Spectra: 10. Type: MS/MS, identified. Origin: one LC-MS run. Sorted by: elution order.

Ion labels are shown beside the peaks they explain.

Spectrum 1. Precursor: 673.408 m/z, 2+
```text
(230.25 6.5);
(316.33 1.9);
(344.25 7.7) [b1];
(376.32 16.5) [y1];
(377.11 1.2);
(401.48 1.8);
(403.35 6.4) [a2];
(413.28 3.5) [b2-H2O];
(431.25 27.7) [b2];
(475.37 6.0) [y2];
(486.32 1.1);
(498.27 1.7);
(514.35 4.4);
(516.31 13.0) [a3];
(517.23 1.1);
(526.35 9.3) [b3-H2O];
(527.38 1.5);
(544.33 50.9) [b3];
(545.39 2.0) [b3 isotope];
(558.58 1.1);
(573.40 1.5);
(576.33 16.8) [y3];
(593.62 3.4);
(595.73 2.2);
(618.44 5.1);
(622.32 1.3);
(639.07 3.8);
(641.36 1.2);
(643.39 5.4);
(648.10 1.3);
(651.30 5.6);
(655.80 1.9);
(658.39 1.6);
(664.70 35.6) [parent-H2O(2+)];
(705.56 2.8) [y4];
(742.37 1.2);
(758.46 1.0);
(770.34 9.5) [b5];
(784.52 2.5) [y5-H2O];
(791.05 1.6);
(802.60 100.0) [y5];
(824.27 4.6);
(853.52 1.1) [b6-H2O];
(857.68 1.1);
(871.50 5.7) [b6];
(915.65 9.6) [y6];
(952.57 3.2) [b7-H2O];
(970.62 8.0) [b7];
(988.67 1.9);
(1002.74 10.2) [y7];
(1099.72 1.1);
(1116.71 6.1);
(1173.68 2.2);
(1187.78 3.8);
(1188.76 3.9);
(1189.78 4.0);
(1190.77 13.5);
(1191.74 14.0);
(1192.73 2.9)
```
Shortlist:
* [TMT6plex]-NSLPETVK[TMT6plex] (confidence 99%)

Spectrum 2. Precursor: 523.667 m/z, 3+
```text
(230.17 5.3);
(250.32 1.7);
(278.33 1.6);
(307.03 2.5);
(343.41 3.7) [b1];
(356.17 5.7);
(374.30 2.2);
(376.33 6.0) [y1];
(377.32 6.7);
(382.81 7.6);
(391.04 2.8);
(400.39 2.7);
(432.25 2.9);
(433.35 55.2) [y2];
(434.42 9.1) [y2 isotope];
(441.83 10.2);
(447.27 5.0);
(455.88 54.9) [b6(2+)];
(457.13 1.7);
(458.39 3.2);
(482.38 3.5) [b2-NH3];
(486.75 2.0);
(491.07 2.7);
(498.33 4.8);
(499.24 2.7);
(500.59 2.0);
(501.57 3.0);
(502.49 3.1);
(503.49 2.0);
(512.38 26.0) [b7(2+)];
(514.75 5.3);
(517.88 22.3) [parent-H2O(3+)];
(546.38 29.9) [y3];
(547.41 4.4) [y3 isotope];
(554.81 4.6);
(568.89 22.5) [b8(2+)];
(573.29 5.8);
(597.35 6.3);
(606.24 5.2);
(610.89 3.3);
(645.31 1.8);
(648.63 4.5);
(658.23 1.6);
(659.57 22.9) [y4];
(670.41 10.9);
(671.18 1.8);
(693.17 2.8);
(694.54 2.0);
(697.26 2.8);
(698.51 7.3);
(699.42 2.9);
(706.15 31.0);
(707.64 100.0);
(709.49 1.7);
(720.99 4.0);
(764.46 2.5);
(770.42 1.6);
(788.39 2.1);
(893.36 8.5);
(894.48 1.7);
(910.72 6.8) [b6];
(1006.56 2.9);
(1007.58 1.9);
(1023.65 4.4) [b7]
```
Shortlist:
* [TMT6plex]-LRPNAELLGK[TMT6plex] (confidence 99%)

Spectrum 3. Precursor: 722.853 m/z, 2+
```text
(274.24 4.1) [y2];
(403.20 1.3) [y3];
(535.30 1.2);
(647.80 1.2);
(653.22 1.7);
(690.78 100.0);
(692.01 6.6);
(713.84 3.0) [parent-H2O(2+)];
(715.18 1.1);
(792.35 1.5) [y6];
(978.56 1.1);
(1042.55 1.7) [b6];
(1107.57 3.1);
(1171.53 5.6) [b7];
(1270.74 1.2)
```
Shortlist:
* [TMT6plex]-EM[Oxidation]FPYEEVR (confidence 90%)

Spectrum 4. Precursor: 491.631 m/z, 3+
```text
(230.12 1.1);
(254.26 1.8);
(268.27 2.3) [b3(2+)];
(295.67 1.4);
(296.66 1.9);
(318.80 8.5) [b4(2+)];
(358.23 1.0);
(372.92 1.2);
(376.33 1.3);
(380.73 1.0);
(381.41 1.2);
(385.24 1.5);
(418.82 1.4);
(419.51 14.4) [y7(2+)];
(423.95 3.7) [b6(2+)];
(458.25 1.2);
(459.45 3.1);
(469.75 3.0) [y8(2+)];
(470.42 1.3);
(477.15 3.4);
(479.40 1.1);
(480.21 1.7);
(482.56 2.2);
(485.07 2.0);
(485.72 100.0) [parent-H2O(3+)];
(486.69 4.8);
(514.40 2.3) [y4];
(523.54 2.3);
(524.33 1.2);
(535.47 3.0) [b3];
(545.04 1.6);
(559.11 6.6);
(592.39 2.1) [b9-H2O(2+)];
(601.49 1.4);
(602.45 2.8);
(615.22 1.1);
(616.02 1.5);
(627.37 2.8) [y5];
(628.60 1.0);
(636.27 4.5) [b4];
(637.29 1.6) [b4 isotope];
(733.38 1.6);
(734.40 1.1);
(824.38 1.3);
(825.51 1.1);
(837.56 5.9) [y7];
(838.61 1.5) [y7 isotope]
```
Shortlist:
* [TMT6plex]-APHTPLLEIPR (confidence 99%)

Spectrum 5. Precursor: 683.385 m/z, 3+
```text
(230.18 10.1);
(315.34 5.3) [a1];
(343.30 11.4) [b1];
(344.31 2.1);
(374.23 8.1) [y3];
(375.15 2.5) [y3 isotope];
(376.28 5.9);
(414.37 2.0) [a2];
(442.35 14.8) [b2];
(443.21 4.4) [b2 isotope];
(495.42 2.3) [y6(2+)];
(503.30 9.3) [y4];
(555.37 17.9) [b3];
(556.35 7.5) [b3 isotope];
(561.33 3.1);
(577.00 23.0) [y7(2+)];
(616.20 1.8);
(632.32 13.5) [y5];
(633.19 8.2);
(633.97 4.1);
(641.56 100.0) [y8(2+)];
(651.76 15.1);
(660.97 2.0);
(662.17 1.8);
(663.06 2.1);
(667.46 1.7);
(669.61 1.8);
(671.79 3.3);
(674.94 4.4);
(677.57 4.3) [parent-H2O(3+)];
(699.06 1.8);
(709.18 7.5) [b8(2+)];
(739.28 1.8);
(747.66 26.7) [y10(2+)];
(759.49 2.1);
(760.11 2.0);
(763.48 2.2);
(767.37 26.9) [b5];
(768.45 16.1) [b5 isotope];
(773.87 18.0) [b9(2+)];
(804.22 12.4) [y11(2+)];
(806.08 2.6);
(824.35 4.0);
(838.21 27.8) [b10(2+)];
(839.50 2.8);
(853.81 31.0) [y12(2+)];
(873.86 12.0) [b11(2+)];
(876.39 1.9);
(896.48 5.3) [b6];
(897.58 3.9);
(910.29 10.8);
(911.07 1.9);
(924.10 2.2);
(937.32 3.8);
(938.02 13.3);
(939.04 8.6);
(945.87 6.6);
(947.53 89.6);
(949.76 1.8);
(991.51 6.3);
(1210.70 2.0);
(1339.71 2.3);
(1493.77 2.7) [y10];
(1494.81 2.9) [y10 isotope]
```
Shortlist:
* [TMT6plex]-IVIPDEYK[TMT6plex]EEAQR (confidence 99%)

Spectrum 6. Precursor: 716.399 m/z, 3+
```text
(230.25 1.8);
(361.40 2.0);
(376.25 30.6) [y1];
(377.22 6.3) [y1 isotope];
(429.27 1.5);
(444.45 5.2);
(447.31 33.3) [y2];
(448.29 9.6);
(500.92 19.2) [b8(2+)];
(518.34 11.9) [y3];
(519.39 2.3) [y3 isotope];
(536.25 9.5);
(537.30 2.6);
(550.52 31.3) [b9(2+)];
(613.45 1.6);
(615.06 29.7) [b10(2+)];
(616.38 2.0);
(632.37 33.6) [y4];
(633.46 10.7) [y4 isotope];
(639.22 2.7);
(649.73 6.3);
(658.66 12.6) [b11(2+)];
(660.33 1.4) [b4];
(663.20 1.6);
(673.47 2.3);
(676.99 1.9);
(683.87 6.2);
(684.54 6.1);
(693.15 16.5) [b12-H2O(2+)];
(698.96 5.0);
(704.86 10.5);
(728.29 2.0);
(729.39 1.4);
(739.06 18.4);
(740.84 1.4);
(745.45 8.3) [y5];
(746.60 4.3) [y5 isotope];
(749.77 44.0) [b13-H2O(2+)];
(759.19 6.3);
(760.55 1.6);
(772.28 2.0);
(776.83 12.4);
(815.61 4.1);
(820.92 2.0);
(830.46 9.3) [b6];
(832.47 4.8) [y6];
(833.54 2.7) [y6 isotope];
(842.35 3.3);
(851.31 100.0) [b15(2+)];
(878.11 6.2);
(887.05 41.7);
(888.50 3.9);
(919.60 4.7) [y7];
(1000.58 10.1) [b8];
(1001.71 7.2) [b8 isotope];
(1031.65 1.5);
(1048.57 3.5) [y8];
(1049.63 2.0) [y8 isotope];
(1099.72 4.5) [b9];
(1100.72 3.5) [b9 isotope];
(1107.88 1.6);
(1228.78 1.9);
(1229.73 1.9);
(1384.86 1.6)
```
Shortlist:
* [TMT6plex]-MSPDVAGLVESSINAAK[TMT6plex] (confidence 99%)

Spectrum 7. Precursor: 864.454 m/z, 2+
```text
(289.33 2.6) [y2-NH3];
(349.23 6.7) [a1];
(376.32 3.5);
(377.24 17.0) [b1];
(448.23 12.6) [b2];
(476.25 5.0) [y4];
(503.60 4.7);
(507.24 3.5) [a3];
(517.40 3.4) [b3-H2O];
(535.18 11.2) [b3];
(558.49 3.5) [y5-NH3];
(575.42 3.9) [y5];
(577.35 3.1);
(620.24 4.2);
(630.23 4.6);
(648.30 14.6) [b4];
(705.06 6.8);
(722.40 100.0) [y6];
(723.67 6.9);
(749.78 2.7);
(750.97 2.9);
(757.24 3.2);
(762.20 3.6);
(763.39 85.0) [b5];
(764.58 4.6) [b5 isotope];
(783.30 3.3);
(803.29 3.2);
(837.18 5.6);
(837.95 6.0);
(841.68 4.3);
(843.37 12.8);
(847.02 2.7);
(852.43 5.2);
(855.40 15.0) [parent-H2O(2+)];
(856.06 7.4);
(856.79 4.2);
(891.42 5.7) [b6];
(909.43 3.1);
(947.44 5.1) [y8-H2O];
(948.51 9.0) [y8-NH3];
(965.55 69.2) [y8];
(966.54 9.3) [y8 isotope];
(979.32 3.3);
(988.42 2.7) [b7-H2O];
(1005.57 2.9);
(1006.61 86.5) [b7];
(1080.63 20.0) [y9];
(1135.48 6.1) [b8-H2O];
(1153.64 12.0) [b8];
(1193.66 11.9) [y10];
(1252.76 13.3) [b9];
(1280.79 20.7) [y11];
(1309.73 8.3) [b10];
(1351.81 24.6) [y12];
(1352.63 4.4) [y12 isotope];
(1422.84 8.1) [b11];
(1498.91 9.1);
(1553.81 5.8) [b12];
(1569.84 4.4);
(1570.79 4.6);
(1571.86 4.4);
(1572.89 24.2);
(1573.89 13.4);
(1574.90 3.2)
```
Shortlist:
* [TMT6plex]-FASIDQDFVGLMR (confidence 99%)

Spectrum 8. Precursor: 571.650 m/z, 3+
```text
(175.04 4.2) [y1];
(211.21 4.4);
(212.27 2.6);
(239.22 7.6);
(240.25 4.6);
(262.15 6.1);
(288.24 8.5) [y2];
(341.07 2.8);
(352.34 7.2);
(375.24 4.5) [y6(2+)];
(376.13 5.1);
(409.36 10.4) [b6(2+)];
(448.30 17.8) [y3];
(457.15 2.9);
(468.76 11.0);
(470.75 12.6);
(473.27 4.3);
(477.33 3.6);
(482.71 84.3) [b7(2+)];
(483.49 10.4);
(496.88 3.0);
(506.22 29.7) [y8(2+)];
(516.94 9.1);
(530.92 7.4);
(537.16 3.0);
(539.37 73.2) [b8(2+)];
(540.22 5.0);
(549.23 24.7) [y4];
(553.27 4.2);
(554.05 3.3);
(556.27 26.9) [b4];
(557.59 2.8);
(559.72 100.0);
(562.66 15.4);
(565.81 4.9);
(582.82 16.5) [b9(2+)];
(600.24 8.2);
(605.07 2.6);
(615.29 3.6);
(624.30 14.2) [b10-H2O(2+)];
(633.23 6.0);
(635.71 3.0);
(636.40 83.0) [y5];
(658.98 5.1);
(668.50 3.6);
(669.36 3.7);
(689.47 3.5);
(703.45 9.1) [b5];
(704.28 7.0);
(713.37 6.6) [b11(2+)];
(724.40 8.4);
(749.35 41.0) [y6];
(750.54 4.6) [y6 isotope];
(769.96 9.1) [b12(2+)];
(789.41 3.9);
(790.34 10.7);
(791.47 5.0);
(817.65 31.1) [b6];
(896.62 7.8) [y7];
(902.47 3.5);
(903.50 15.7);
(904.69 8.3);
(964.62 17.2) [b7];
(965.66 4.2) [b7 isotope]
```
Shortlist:
* [TMT6plex]-VGAVFNFLSTC[Carbamidomethyl]LR (confidence 99%)

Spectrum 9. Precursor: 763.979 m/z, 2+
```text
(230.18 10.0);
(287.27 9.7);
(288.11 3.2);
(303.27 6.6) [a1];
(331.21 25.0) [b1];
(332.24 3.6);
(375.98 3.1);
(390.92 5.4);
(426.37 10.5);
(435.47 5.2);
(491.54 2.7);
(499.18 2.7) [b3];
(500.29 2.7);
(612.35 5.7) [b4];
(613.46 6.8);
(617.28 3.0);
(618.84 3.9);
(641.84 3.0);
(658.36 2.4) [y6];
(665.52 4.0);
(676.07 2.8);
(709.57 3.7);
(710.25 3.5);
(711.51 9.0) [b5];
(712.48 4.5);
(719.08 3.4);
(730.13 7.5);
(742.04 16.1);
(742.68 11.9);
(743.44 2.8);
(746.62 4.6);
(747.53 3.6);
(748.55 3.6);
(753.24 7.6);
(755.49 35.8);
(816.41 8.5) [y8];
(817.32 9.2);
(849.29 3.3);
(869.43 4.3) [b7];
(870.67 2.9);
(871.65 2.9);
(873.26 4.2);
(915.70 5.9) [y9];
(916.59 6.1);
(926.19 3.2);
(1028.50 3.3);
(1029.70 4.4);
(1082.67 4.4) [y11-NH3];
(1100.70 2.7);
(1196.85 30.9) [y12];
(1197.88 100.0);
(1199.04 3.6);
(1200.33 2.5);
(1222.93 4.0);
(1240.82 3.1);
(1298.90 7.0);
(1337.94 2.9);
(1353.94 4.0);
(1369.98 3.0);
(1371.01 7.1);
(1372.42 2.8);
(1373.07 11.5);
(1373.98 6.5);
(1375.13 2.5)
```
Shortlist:
* [TMT6plex]-TPALVSALVSALR (confidence 99%)

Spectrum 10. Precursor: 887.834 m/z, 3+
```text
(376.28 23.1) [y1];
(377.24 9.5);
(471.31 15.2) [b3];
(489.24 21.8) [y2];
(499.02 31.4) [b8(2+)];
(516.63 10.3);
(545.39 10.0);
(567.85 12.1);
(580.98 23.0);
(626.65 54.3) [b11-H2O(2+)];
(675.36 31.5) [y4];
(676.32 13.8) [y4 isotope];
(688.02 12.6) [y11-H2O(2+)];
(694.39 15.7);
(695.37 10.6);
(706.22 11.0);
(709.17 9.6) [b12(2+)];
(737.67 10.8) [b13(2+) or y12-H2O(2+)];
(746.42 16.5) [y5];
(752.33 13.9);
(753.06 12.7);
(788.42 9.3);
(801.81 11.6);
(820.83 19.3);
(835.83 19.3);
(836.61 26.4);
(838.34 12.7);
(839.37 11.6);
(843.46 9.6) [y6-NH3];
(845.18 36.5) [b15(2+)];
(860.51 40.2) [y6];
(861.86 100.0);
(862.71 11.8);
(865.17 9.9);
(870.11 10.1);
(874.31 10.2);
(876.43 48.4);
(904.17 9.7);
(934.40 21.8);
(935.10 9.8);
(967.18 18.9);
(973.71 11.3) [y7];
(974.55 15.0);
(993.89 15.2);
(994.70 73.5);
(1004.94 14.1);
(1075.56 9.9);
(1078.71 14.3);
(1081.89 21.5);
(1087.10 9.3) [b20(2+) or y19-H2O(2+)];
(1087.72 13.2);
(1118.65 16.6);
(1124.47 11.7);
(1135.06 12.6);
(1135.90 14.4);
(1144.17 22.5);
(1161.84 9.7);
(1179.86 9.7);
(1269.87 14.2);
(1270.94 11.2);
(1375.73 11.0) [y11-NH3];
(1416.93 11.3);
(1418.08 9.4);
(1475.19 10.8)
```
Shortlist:
* [TMT6plex]-GALPDSLISSVFGNTINAGELK[TMT6plex] (confidence 90%)

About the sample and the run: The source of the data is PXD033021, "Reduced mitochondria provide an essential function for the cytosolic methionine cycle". Species of origin: Paratrimastix pyriformis. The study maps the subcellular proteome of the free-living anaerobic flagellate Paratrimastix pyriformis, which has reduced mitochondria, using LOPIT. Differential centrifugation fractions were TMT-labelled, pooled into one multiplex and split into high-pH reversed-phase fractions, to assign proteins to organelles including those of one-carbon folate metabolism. Experimental condition: material: cells; tmt channels: differential centrifugation subcellular fractions (LOPIT). Cleavage enzyme: trypsin. Mass spectrometer Orbitrap Fusion, fragmentation CID. Low-resolution MS/MS; allow 0.5 m/z on fragment masses.